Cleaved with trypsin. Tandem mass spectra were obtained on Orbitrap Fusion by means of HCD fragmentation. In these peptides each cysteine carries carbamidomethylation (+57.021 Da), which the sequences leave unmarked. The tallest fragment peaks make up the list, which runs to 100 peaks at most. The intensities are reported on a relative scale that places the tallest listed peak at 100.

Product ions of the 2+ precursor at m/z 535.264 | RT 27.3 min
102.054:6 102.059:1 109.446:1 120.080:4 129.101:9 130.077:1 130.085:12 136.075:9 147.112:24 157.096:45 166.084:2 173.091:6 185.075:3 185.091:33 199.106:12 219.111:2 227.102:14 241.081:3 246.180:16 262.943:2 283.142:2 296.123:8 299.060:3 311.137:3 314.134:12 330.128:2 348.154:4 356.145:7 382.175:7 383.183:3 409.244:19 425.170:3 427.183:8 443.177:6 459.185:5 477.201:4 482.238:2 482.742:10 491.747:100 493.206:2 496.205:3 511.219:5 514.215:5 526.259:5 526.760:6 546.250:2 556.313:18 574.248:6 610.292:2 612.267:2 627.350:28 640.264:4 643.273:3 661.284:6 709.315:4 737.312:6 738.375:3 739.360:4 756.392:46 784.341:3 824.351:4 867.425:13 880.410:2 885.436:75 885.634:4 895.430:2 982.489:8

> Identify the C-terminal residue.
Lysine (K)

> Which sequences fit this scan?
{"SPEEAFYVK": 0.99}

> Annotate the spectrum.
147.112 (y_1); 246.180 (y_2); 409.244 (y_3); 556.313 (y_4); 627.350 (y_5); 756.392 (y_6); 885.436 (y_7); 982.489 (y_8); 491.747 (y_8(2+)); 185.091 (b_2); 314.134 (b_3); 443.177 (b_4); 514.215 (b_5); 661.284 (b_6); 824.351 (b_7); 129.101 (y_1-18); 130.085 (y_1-17); 739.360 (y_6-17); 867.425 (y_7-18); 482.742 (y_8-18(2+)); 296.123 (b_3-18); 425.170 (b_4-18); 496.205 (b_5-18); 643.273 (b_6-18); 157.096 (a_2); 526.259 (precursor-18(2+)); 199.106 (int PE-28); 219.111 (int AF); 227.102 (int PE); 283.142 (int FY-28); 311.137 (int FY); 330.128 (int EEA); 348.154 (int EAF); 356.145 (int PEE); 382.175 (int AFY); 427.183 (int PEEA); 477.201 (int EEAF); 511.219 (int EAFY); 574.248 (int PEEAF); 737.312 (int PEEAFY); 102.054 (imm(E)); 120.080 (imm(F)); 136.075 (imm(Y)); 526.760 (precursor-18(2+) isotope)

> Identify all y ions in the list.
y1, y2, y3, y4, y5, y6, y7 and y8.